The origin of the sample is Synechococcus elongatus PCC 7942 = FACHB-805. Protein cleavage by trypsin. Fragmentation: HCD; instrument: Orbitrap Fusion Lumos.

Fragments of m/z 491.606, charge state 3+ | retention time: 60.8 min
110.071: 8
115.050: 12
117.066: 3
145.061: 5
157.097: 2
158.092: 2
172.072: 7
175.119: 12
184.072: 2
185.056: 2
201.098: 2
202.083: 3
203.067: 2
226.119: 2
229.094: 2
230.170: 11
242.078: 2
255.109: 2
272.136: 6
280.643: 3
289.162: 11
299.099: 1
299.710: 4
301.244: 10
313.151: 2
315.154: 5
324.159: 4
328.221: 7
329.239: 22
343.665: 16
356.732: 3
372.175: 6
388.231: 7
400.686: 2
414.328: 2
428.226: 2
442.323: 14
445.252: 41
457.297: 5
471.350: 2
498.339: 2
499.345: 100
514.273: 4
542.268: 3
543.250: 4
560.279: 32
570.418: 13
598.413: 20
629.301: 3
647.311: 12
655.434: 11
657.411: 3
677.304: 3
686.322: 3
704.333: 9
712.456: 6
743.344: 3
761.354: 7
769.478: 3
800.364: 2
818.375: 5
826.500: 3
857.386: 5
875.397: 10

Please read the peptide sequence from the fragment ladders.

The precursor, m/z 491.606 with charge state 3+, has neutral mass 1471.796 Da.

The y series is read from the C-terminus and starts from water plus a proton (19.018):
y1 175.119: +156.101 = R
y2 289.162: +114.043 = N
y3 388.231: +99.069 = V
y4 445.252: +57.021 = G
y5 560.279: +115.027 = maybe D
y6 647.311: +87.032 = S
y7 704.333: +57.022 = G
y8 761.354: +57.021 = G
y9 818.375: +57.021 = G
y10 875.397: +57.022 = G
From the end of the y ladder to the whole peptide (MH+): 597.41 = a gap that this step does not resolve

b series, read from the N-terminus, starting from a proton (1.007):
b1 329.239: +328.232 = V with the terminal +229.16
b2 442.323: +113.084 = L/I
b3 499.345: +57.022 = G
b4 598.413: +99.068 = V
b5 655.434: +57.021 = G
b6 712.456: +57.022 = G
b7 769.478: +57.022 = G
b8 826.500: +57.022 = G

Together the steps give [+229.1629]-VLGVGGGGS[115.027]GVNR, with each open stretch written as its mass. Mass does not tell L from I, so L stands for either.

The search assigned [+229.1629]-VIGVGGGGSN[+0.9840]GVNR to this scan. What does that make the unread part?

115.027 Da is N[+0.9840], whose residues add up to 115.027.
Calculated mass 1471.795 Da; observed 1471.796 Da.

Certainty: almost certain, 99%
Peak identities: 499.345 is b3 | 445.252 is y4 | 560.279 is y5 | 329.239 is b1 | 598.413 is b4 | 343.665 is y7-H2O(2+) | 442.323 is b2 | 570.418 is a4 | 175.119 is y1 | 115.050 is GG internal | 647.311 is y6 | 230.170 is tag ion | 289.162 is y2 | 655.434 is b5 | 301.244 is a1 | 875.397 is y10 | 704.333 is y7 | 761.354 is y8 | 172.072 is GGG internal | 388.231 is y3 | 712.456 is b6 | 272.136 is y2-NH3 | 372.175 is y8-H2O(2+) | 315.154 is y6-H2O(2+) | 145.061 is GS internal | 818.375 is y9 | 857.386 is y10-H2O | 324.159 is y6(2+) | 543.250 is y5-NH3 | 769.478 is b7 | 280.643 is y5(2+) | 629.301 is y6-H2O | 686.322 is y7-H2O | 202.083 is GGS internal | 743.344 is y8-H2O | 826.500 is b8 | 117.066 is GS-CO internal | 184.072 is GGS-H2O internal | 428.226 is y4-NH3 | 185.056 is SN[+0.9840]-H2O internal | 414.328 is a2 | 400.686 is y9-H2O(2+) | 471.350 is a3 | 800.364 is y9-H2O | 158.092 is y1-NH3 | 229.094 is GGGG internal | 157.097 is GV internal | 203.067 is SN[+0.9840] internal